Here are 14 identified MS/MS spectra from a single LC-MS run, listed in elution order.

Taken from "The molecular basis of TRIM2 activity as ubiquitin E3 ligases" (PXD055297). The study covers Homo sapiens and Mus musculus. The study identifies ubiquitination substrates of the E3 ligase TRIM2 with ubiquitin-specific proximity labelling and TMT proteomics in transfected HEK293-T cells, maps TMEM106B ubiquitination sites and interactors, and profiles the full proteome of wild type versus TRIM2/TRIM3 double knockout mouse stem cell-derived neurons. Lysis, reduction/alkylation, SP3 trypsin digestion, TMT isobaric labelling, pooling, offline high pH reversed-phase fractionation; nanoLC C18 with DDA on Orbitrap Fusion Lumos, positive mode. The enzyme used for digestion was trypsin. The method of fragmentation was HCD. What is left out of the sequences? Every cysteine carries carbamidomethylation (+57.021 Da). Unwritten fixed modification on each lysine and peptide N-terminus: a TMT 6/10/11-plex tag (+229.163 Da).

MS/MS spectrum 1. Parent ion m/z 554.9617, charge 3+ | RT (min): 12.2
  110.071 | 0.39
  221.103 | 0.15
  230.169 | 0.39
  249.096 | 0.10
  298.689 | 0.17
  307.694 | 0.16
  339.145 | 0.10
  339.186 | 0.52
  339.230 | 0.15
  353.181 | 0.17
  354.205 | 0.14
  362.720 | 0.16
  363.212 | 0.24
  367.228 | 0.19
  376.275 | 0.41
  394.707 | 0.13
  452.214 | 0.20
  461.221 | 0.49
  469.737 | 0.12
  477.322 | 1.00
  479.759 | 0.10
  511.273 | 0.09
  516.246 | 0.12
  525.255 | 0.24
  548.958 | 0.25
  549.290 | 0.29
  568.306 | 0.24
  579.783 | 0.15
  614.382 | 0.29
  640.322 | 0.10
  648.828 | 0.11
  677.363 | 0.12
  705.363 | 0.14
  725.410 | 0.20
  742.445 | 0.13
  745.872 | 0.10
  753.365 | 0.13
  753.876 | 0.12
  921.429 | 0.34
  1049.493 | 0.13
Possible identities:
* HGSGHTDQHTK 0.99
Modifications: only the fixed ones | Precursor mass error: -0.4 ppm | Matched intensity: 81% | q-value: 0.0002
Peak identities: 477.322 = y2, 461.221 = b7 2+, 376.275 = y1, 110.071 = immonium H, 230.169 = whole tag, 921.429 = b7, 549.290 = prec-NH3 3+, 614.382 = y3, 548.958 = prec-H2O 3+, 568.306 = b4, 525.255 = b8 2+, 363.212 = y4-NH3 2+, 452.214 = b7-H2O 2+, 725.410 = y4-NH3, 367.228 = b1, 353.181 = b5 2+, 298.689 = y3-H2O 2+, 307.694 = y3 2+, 362.720 = y4-H2O 2+, 339.230 = a1, 705.363 = b5, 742.445 = y4, 394.707 = b6-H2O 2+, 1049.493 = b8, 677.363 = a5, 516.246 = b8-H2O 2+, 648.828 = y10 2+, 479.759 = y6 2+, 640.322 = y10-NH3 2+, 511.273 = b3

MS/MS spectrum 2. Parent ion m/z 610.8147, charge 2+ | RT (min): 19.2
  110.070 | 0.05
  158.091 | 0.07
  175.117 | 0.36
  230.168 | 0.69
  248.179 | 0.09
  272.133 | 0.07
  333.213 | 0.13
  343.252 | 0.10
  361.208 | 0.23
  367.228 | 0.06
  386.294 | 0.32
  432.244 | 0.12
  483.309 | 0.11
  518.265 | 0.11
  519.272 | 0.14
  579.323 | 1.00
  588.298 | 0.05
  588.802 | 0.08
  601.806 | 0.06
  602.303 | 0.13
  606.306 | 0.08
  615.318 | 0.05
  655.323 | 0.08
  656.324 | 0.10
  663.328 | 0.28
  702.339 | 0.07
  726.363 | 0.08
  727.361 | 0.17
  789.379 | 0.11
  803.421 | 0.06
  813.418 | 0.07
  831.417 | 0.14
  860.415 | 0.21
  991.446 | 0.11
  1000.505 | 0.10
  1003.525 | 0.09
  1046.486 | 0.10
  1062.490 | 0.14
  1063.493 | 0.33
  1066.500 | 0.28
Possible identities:
* MASSGPATNR 0.99
Modifications: only the fixed ones | Precursor mass error: -2.8 ppm | Matched intensity: 45% | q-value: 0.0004
Peak identities: 230.168 = whole tag, 175.117 = y1, 663.328 = b5, 361.208 = b1, 860.415 = y9, 831.417 = b7, 519.272 = b3, 602.303 = prec-NH3 2+, 333.213 = a1, 432.244 = b2, 789.379 = y8, 606.306 = b4, 158.091 = y1-NH3, 272.133 = y2-NH3, 803.421 = a7, 601.806 = prec-H2O 2+, 588.298 = b4-H2O, 615.318 = y6

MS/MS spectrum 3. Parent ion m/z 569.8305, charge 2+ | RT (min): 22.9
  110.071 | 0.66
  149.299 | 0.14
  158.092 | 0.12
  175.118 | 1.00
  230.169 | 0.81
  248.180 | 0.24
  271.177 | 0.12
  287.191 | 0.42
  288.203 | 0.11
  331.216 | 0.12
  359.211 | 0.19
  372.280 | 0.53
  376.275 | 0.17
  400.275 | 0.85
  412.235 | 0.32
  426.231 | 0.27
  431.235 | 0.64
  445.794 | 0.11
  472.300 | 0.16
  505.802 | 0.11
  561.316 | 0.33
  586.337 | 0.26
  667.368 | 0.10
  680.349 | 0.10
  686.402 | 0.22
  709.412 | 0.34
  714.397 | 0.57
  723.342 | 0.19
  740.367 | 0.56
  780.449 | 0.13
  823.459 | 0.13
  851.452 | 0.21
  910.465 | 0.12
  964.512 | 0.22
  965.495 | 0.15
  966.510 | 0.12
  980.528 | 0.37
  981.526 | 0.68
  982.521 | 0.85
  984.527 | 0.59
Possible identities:
* ELNQHLR 0.85
* EINQHIR 0.10
Modifications: only the fixed ones | Precursor mass error: +0.6 ppm | Matched intensity: 41% | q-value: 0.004
Peak identities for the leading candidate: 175.118 = y1, 230.169 = whole tag, 110.071 = immonium H, 714.397 = b4, 561.316 = prec-NH3 2+, 426.231 = b5 2+, 586.337 = b3, 686.402 = a4, 851.452 = b5, 359.211 = b1, 472.300 = b2, 823.459 = a5, 780.449 = y6, 331.216 = a1, 271.177 = y2-NH3, 158.092 = y1-NH3, 288.203 = y2, 667.368 = y5

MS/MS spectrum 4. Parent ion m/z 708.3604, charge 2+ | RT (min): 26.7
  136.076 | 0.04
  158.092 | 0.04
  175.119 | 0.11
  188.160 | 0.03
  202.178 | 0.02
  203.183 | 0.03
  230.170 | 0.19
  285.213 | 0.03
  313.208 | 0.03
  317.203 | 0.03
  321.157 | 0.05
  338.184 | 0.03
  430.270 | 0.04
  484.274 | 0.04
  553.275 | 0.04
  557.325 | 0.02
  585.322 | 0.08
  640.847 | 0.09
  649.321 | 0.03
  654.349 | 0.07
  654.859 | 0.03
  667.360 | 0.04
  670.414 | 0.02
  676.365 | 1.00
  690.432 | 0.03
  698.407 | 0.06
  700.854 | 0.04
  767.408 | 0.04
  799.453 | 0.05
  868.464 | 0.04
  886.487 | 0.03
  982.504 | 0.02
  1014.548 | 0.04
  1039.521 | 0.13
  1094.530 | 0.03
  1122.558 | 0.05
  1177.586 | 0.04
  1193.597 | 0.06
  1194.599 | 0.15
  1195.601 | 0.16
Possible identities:
* M[Oxidation]GNTLTSQYR 0.99
Modifications: oxidation on M1 | Precursor mass error: -1.1 ppm | Matched intensity: 66% | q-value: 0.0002
Peak identities: 676.365 = prec-CH4SO 2+, 230.170 = whole tag, 1039.521 = y9, 175.119 = y1, 585.322 = b4-CH4SO, 698.407 = b5-CH4SO, 321.157 = y2-NH3, 799.453 = b6-CH4SO, 767.408 = y6, 1014.548 = b8-CH4SO, 484.274 = b3-CH4SO, 158.092 = y1-NH3, 553.275 = y4, 136.076 = immonium Y, 868.464 = y7, 649.321 = b4, 886.487 = b7-CH4SO, 338.184 = y2, 982.504 = y8

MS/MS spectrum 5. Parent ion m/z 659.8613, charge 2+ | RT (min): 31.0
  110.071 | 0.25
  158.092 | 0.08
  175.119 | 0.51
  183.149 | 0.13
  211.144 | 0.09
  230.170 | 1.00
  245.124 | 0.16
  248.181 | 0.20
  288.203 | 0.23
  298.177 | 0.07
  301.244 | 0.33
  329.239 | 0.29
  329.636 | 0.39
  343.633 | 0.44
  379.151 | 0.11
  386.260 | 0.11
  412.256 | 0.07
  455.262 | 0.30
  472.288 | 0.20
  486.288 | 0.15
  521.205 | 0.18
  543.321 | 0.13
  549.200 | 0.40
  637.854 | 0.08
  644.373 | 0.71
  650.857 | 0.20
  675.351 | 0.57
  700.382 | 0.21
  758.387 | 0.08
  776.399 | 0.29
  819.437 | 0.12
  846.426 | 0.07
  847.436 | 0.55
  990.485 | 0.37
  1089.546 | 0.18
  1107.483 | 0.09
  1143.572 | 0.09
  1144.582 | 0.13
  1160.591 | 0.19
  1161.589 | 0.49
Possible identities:
* VGSSDTAPLSR 0.99
Modifications: only the fixed ones | Precursor mass error: -0.8 ppm | Matched intensity: 62% | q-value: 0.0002
Peak identities: 230.170 = whole tag, 644.373 = y6, 675.351 = b5, 847.436 = b7, 175.119 = y1, 990.485 = y10, 301.244 = a1, 455.262 = y4-NH3, 329.239 = b1, 776.399 = b6, 650.857 = prec-H2O 2+, 472.288 = y4, 245.124 = y2-NH3, 543.321 = y5, 183.149 = internal-PL-CO, 819.437 = a7, 386.260 = b2, 211.144 = internal-PL, 158.092 = y1-NH3, 758.387 = b6-H2O, 298.177 = internal-PLS, 846.426 = y8

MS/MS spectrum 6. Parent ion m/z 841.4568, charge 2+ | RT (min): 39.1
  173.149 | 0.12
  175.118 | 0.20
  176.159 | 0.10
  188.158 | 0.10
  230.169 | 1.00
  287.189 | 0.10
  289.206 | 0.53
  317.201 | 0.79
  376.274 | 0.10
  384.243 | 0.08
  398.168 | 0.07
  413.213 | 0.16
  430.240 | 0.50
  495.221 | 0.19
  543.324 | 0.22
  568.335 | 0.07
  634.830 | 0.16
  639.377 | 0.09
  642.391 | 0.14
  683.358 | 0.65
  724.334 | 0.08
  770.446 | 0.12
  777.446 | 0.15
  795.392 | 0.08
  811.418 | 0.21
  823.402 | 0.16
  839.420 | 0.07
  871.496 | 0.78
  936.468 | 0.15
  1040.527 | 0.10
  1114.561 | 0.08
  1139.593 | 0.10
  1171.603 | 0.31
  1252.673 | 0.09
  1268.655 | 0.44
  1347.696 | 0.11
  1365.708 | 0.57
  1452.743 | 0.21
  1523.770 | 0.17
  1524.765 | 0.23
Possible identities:
* SPPGAGDTQVLPASR 0.99
Modifications: only the fixed ones | Precursor mass error: -0.4 ppm | Matched intensity: 78% | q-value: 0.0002
Peak identities: 230.169 = whole tag, 317.201 = b1, 871.496 = y8, 683.358 = y14 2+, 1365.708 = y14, 289.206 = a1, 430.240 = y4, 1268.655 = y13, 1171.603 = y12, 543.324 = y5, 811.418 = b7, 175.118 = y1, 495.221 = internal-PPGAGD, 634.830 = y13 2+, 413.213 = y4-NH3, 642.391 = y6, 770.446 = y7, 1347.696 = y14-H2O, 1040.527 = b9, 1139.593 = b10, 1252.673 = b11, 398.168 = internal-PGAGD

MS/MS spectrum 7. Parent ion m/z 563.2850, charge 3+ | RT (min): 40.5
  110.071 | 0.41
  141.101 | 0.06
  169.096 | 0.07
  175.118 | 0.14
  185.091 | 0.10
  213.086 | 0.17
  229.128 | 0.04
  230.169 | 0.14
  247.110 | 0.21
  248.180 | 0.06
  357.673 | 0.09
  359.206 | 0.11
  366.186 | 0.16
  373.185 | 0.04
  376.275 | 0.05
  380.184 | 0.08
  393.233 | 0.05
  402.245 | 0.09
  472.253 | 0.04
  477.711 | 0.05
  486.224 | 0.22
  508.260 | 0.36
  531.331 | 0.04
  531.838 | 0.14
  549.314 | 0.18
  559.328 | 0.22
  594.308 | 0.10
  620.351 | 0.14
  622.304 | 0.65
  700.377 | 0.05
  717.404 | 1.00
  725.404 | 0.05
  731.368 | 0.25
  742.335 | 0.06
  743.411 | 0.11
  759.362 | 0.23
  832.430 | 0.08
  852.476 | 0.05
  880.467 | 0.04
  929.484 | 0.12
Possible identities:
* YDNHPDPAFGVAR 0.99
Modifications: only the fixed ones | Precursor mass error: +0.9 ppm | Matched intensity: 81% | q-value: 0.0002
Peak identities: 717.404 = y7, 622.304 = b3, 110.071 = immonium H, 508.260 = b2, 731.368 = a4, 759.362 = b4, 486.224 = b6 2+, 549.314 = y5, 213.086 = internal-PD, 230.169 = whole tag, 175.118 = y1, 620.351 = y6, 929.484 = y9, 359.206 = y7 2+, 594.308 = a3, 185.091 = internal-PD-CO, 402.245 = y4, 380.184 = b4 2+, 832.430 = y8, 169.096 = internal-PA, 742.335 = b4-NH3, 141.101 = internal-PA-CO, 477.711 = b6-NH3 2+, 700.377 = y7-NH3, 393.233 = b1, 373.185 = internal-PAFG, 472.253 = internal-PAFGV, 229.128 = y2-NH3

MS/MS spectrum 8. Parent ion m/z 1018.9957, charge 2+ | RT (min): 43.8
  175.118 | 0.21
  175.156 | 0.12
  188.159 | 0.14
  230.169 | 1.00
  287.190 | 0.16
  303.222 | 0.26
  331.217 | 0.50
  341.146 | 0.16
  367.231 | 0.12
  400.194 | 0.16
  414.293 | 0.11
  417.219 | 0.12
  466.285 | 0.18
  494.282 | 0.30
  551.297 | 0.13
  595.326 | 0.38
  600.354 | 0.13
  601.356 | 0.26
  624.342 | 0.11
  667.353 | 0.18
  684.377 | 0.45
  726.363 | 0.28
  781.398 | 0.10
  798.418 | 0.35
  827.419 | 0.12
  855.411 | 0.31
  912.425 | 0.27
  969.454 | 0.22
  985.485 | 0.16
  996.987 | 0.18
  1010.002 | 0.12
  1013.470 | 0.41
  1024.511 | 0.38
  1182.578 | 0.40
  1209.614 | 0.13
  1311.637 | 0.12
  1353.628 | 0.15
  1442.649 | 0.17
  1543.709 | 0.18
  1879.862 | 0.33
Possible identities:
* TYTMEGTPENPGINQR 0.99
Modifications: only the fixed ones | Precursor mass error: -3.3 ppm | Matched intensity: 78% | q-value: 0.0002
Peak identities: 230.169 = whole tag, 331.217 = b1, 684.377 = y6, 1013.470 = b7, 1182.578 = y11, 595.326 = b3, 1024.511 = y9, 798.418 = y7, 855.411 = b5, 494.282 = b2, 726.363 = b4, 912.425 = b6, 303.222 = a1, 175.118 = y1, 1543.709 = y14, 466.285 = a2, 667.353 = y6-NH3, 1442.649 = y13, 400.194 = y3-NH3, 341.146 = internal-PEN, 985.485 = a7, 1353.628 = b10, 417.219 = y3, 1010.002 = prec-H2O 2+, 827.419 = a5, 1311.637 = y12, 781.398 = y7-NH3

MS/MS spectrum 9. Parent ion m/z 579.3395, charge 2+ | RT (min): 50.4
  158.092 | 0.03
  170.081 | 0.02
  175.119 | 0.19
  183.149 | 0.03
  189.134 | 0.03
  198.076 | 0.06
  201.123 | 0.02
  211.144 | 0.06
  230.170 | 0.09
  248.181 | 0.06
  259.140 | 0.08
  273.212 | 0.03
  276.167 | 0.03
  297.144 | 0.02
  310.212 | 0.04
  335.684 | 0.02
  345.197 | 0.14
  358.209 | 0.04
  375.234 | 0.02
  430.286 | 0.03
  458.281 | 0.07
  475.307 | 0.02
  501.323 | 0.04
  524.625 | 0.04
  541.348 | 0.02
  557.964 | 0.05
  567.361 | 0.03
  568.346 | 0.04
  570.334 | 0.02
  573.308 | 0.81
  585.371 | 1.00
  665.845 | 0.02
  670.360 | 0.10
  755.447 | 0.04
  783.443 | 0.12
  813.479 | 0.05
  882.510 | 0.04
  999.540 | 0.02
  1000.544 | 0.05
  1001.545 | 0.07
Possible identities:
* DLDPIVTR 0.99
Modifications: only the fixed ones | Precursor mass error: -0.9 ppm | Matched intensity: 84% | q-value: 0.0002
Peak identities: 585.371 = y5, 573.308 = b3, 175.119 = y1, 345.197 = b1, 783.443 = b5, 670.360 = b4, 230.170 = whole tag, 259.140 = y2-NH3, 458.281 = b2, 211.144 = internal-PI, 813.479 = y7, 568.346 = y5-NH3, 358.209 = y3-NH3, 755.447 = a5, 882.510 = b6, 310.212 = internal-PIV, 183.149 = internal-PI-CO, 430.286 = a2, 158.092 = y1-NH3, 276.167 = y2, 567.361 = y5-H2O, 570.334 = prec-H2O 2+, 201.123 = internal-VT, 375.234 = y3

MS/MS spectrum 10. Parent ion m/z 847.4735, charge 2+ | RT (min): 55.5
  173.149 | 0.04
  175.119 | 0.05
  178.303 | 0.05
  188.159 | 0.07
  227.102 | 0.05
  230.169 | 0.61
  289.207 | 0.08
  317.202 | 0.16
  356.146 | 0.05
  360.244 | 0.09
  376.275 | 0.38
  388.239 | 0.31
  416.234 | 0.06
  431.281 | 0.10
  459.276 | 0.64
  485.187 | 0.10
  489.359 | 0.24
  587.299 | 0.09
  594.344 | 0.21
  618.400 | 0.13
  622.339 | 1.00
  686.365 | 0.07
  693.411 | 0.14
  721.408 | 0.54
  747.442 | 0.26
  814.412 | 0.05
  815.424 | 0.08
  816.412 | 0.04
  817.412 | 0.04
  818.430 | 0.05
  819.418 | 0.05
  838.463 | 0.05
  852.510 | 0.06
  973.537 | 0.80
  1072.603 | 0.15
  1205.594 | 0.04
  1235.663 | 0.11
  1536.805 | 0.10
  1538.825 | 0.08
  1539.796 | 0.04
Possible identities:
* SAAYVPEEELK 0.99
Modifications: only the fixed ones | Precursor mass error: -0.9 ppm | Matched intensity: 86% | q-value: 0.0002
Peak identities: 622.339 = b4, 973.537 = y6, 459.276 = b3, 230.169 = whole tag, 721.408 = b5, 376.275 = y1, 388.239 = b2, 747.442 = y4, 489.359 = y2, 594.344 = a4, 317.202 = b1, 1072.603 = y7, 693.411 = a5, 618.400 = y3, 1235.663 = y8, 485.187 = internal-PEEE, 431.281 = a3, 360.244 = a2, 289.207 = a1, 838.463 = prec-H2O 2+, 227.102 = internal-PE, 356.146 = internal-PEE, 1205.594 = b9

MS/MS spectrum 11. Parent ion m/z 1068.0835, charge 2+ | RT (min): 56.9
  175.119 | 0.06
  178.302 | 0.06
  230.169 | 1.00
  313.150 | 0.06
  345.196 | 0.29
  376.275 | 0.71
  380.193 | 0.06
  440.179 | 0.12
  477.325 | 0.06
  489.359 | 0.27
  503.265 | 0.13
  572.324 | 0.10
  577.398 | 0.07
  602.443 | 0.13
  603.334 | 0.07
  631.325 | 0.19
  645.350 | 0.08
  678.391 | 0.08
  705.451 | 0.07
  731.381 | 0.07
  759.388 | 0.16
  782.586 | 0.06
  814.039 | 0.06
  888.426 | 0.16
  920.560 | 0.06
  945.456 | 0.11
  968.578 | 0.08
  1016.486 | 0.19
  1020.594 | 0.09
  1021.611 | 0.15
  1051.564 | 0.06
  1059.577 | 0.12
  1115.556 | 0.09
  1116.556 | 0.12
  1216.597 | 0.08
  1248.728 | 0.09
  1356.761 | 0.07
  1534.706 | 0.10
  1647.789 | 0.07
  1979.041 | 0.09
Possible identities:
* DGTQQEGAVTSTELLK 0.99
Modifications: only the fixed ones | Precursor mass error: +0.1 ppm | Matched intensity: 65% | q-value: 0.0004
Peak identities: 230.169 = whole tag, 376.275 = y1, 345.196 = b1, 489.359 = y2, 631.325 = b4, 1016.486 = b8, 759.388 = b5, 888.426 = b6, 503.265 = b3, 602.443 = y3, 1059.577 = prec-NH3 2+, 945.456 = b7, 1115.556 = b9, 1216.597 = b10, 603.334 = a4

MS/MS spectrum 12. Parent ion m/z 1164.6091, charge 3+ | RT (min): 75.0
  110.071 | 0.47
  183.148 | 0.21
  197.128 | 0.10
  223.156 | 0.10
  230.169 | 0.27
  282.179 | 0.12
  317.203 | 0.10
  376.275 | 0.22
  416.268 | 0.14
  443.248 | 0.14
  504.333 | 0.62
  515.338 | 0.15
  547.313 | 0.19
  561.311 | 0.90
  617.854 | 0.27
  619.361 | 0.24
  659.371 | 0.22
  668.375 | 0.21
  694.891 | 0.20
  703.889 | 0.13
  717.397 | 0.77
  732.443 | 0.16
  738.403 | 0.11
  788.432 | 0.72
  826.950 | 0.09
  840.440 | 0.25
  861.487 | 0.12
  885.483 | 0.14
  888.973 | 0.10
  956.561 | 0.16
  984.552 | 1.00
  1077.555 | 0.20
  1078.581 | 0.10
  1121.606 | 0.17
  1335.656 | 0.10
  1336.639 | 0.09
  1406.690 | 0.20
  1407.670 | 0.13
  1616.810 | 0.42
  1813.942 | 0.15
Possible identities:
* SVVSDAPVHITASGEPVPIAEESEELDQK 0.99
Modifications: only the fixed ones | Precursor mass error: -0.9 ppm | Matched intensity: 88% | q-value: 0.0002
Peak identities: 984.552 = b8, 561.311 = b9 2+, 717.397 = b5, 788.432 = b6, 504.333 = y2, 110.071 = immonium H, 1616.810 = y12, 230.169 = whole tag, 617.854 = b10 2+, 840.440 = b15 2+, 619.361 = y3, 659.371 = b11-H2O 2+, 376.275 = y1, 668.375 = b11 2+, 1077.555 = y7, 1406.690 = y10, 694.891 = b12-H2O 2+, 1121.606 = b9, 732.443 = y4, 956.561 = a8, 515.338 = b3, 416.268 = b2, 885.483 = b7, 703.889 = b12 2+, 282.179 = internal-PIA, 861.487 = y5, 738.403 = b13-H2O 2+, 197.128 = internal-PV, 888.973 = b16 2+, 317.203 = b1, 1335.656 = y9

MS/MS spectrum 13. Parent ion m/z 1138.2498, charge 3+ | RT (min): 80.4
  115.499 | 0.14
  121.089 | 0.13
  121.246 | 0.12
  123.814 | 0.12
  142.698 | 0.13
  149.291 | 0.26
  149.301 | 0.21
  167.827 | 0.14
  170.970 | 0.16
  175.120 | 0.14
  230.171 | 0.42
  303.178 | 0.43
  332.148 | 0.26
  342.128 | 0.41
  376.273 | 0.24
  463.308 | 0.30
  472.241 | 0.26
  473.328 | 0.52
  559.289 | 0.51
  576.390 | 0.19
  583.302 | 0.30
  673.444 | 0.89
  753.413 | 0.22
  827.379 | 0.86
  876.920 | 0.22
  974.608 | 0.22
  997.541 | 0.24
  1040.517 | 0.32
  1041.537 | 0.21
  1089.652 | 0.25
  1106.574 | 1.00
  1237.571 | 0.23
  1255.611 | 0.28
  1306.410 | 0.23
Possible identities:
* THDGLSEASQGPEDVVIEETDLSTPLSK 0.90
Modifications: only the fixed ones | Precursor mass error: -0.7 ppm | Matched intensity: 46% | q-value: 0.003
Peak identities: 673.444 = y4, 827.379 = b14 2+, 230.171 = whole tag, 342.128 = internal-PED, 1040.517 = b8, 583.302 = b3, 463.308 = y2, 1255.611 = b10, 376.273 = y1, 876.920 = b15 2+, 974.608 = y7, 753.413 = b5, 576.390 = y3

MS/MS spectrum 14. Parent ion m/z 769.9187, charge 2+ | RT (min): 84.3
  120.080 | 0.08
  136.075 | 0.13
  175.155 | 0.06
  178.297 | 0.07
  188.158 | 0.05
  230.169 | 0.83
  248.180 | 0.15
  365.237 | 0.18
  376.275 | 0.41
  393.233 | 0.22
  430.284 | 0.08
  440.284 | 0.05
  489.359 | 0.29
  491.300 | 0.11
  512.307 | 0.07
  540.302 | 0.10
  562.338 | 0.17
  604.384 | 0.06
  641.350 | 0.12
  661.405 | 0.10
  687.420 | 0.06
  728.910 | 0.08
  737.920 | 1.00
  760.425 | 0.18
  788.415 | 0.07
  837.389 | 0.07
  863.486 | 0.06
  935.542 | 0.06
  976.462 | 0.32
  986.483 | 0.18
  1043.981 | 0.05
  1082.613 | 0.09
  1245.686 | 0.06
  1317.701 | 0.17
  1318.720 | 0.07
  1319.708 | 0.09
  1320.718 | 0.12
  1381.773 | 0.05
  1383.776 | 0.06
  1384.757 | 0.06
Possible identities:
* YFTFM[Oxidation]DLK 0.99
Modifications: oxidation on M5 | Precursor mass error: -1.8 ppm | Matched intensity: 65% | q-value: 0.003
Peak identities: 737.920 = prec-CH4SO 2+, 230.169 = whole tag, 376.275 = y1, 489.359 = y2, 393.233 = b1, 986.483 = b6-CH4SO, 760.425 = a4, 365.237 = a1, 136.075 = immonium Y, 641.350 = b3, 540.302 = b2, 120.080 = immonium F, 512.307 = a2, 788.415 = b4, 687.420 = y4-CH4SO, 935.542 = y6-CH4SO, 604.384 = y3